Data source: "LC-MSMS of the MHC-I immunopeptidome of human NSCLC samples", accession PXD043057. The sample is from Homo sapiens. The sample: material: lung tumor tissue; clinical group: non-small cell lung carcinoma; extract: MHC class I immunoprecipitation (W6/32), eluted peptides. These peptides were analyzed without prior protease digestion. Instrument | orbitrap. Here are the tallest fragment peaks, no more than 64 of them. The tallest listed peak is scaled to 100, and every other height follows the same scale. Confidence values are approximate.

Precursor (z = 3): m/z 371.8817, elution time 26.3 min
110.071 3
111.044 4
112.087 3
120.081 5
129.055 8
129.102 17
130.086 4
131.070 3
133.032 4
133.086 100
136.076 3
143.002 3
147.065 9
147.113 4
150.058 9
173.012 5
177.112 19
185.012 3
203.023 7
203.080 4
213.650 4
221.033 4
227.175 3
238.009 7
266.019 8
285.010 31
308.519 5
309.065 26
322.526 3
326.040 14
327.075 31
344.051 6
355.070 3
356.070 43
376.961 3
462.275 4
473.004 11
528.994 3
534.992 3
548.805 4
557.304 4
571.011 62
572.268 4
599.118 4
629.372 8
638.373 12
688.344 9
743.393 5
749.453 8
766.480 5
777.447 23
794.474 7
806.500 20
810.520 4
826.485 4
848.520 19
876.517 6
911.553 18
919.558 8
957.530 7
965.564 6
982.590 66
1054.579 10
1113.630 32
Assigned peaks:
p: 1113.63
b6-NH3: 777.45
b5: 638.37
y6: 688.34
y1: 150.06
b6: 794.47
y8: 957.53
b7-NH3: 876.52
a6: 766.48
b3(2+): 213.65
imm. R-NH3: 112.09
Leading candidate: RLRPDRVAM (0.90)
Modified residues: none
Chemical formula: C46H84N18O12S
Calculated monoisotopic mass: 1112.6237 Da
Explained intensity: 15%
Bond coverage: 5 of 8
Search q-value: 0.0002
Source protein: Aconitate hydratase, mitochondrial (ACO2, Q99798)
Neutral mass: 1112.623 Da
Stretches of unproven order: L2-R3, P4-D5, V7-A8